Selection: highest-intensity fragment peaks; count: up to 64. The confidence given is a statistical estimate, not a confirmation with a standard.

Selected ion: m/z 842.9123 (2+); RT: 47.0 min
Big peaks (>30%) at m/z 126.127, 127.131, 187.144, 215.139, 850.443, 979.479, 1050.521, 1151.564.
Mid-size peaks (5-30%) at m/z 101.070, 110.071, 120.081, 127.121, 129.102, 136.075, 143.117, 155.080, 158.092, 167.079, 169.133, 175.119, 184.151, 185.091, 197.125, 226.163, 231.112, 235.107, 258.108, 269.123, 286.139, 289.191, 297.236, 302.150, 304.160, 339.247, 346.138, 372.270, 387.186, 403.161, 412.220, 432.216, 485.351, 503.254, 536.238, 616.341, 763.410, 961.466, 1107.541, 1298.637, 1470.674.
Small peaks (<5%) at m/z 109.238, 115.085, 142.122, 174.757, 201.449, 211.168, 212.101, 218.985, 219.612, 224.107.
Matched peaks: 175.12: y1, 304.16: y2, 432.22: y3, 503.25: y4, 616.34: y5, 763.41: y6, 850.44: y7, 979.48: y8, 1050.52: y9, 1151.56: y10, 1298.64: y11, 1470.67: y13, 215.14: b2, 387.19: b4, 158.09: y1-NH3, 961.47: y8-H2O, 197.13: b2-H2O, 187.14: a2, 235.11: int(SF), 258.11: int(QE), 286.14: int(LGD), 101.07: imm. Q, 120.08: imm. F
Putative peptide: TLGDFTAESFLAQER (confidence 99%)
Mods: none; Theoretical neutral mass: 1683.8104 Da; Precursor mass error: -0.2 ppm; Intensity explained: 61%; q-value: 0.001; Protein match: DUF885 domain-containing protein (KCV87_29570, A0AA45R363); Position in protein: 39-53; Organism: Actinosynnema pretiosum; Precursor neutral mass: 1683.810 Da

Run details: Biological source: Actinosynnema pretiosum. Experimental condition: strain: ATCC 31280; material: mycelium cell lysate; genotype: wild type; extract: photoaffinity probe pull-down, streptavidin enrichment; tmt mix: dead-YNE control probe (126) and QG-YNE AP-3 probe (127). Proteins were digested with trypsin. MS/MS on Orbitrap Fusion Lumos, fragmentation by HCD.